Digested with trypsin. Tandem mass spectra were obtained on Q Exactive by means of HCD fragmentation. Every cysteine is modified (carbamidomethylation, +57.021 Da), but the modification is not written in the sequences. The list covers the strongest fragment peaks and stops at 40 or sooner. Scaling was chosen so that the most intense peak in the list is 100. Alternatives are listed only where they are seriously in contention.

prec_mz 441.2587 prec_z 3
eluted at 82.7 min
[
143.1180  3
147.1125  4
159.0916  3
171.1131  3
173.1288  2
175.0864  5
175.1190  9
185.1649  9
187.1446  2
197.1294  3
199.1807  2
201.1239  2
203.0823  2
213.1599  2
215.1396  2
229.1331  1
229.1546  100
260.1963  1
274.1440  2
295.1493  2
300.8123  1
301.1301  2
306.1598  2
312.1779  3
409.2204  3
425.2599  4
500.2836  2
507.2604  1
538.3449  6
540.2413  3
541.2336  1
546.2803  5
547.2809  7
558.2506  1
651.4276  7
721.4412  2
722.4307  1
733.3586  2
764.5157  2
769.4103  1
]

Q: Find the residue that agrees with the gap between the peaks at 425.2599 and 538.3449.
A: Measured gap 113.0850 versus residue mass 113.0841: a match to leucine or isoleucine (L/I).

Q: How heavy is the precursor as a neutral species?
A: A neutral mass of 1320.754 Da follows from (m/z − 1.00728) × 3.

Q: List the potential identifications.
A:
1. PSGSQTLLLLHR, secure, 99%

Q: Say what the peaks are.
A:
y1: 175.12
y2: 312.18
y3: 425.26
y4: 538.34
y5: 651.43
y6: 764.52
b6: 558.25
y2-NH3: 295.15
b6-H2O: 540.24

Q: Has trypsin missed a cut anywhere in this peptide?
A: Zero.